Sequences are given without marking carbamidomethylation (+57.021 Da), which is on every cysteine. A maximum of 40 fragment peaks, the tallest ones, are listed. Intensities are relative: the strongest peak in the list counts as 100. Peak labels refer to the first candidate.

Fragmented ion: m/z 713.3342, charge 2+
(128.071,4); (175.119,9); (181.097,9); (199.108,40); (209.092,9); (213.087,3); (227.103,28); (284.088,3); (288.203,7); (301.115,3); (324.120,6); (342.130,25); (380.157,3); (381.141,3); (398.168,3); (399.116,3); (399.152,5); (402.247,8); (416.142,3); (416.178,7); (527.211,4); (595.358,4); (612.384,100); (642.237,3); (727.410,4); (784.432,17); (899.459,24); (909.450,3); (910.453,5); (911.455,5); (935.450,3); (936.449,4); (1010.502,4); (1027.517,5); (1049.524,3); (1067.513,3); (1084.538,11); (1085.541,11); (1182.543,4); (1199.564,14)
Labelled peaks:
612.384,y5
199.108,a2
227.103,b2
342.130,b3
899.459,y8
784.432,y7
1199.564,y11
1085.541,y10 isotope
1084.538,y10
209.092,b2-H2O
175.119,y1
402.247,y3
288.203,y2
324.120,b3-H2O
1027.517,y9
399.152,b4
1182.543,y11-NH3
595.358,y5-NH3
527.211,b5
727.410,y6
128.071,a1
213.087,internal-DP
301.115,internal-DGQ
1067.513,y10-NH3
416.142,internal-DGQD
381.141,b4-H2O
642.237,b6
Peptide: [+26.0157]-EADGQDGDPLNIR
Conf.: 0.80
Also possible: n/a

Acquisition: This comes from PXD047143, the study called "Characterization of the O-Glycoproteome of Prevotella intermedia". Sample organism: Prevotella intermedia ATCC 25611 = DSM 20706. Experimental condition: strain: ATCC 25611. The proteins underwent trypsin digestion. Instrument = Orbitrap Fusion Lumos.